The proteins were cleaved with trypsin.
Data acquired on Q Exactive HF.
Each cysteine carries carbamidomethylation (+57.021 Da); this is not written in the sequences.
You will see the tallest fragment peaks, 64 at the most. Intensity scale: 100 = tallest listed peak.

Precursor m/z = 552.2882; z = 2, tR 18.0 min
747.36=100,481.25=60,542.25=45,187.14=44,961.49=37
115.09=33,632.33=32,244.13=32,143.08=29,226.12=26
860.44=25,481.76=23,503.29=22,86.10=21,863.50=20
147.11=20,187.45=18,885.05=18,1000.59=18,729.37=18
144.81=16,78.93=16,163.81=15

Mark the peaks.
y1 at 147.11 | y4 at 503.29 | y5 at 632.33 | y6 at 747.36 | y7 at 860.44 | y8 at 961.49 | y8++ at 481.25 | b2 at 143.08 | b3 at 244.13 | b3-H2O at 226.12 | a2 at 115.09 | L/I immonium at 86.10

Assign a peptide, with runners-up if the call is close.
1. AATLDEAREK (99%)

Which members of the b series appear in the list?
b2 and b3.

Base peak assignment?
The ion y6 gives the peak at m/z 747.36; it corresponds to the last 6 residues (DEAREK), charge 1+.

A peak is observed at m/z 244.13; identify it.
m/z 244.13: b3, the first 3 residues (AAT), charge 1+.